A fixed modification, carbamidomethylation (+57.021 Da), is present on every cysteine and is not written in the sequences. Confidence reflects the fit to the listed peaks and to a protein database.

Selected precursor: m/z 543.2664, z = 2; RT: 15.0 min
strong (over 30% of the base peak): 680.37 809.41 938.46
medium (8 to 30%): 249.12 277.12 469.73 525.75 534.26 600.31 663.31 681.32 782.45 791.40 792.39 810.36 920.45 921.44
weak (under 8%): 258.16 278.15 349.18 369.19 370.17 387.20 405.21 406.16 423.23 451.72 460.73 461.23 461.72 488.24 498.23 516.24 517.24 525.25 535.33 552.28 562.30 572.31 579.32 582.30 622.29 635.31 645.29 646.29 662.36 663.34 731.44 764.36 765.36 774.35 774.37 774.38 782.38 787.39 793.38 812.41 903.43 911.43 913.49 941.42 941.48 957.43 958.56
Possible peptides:
#1 FEETRFEK: 90%
Modifications: none
Elemental formula: C49H72N12O16
Calculated monoisotopic mass: 1084.5189 Da
Precursor mass error: -0.6 ppm
Share of listed intensity explained: 75%
Neutral mass: 1084.518 Da
Stretches of unproven order: E7-K8
Matched peaks: a2 = 249.12 | int TR = 258.16 | b2 = 277.12 | int ETR-H2O = 369.19 | int ETR = 387.20 | y6²⁺ = 405.21 | b3 = 406.16 | y7-H2O²⁺ = 460.73 | y7-H2O²⁺+i = 461.23 | y7²⁺ = 469.73 | parent-H2O²⁺ = 534.26 | y4-NH3 = 562.30 | y4 = 579.32 | a5 = 635.31 | b5-H2O = 645.29 | b5-NH3 = 646.29 | y5-H2O = 662.36 | b5 = 663.31 | y5-NH3 = 663.34 | y5 = 680.37 | a6 = 782.38 | y6-H2O = 791.40 | y6-NH3 = 792.39 | y6 = 809.41 | b6 = 810.36 | y7-H2O = 920.45 | y7-NH3 = 921.44 | y7 = 938.46

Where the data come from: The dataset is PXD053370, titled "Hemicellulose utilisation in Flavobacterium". Material from Flavobacterium sp. F52 was analysed. Sample details: strain: DSM2064 (UW101); material: whole cells; medium: minimal A medium with xyloglucan. Protease for the digest: trypsin. Mass spectrometer used: Orbitrap Fusion.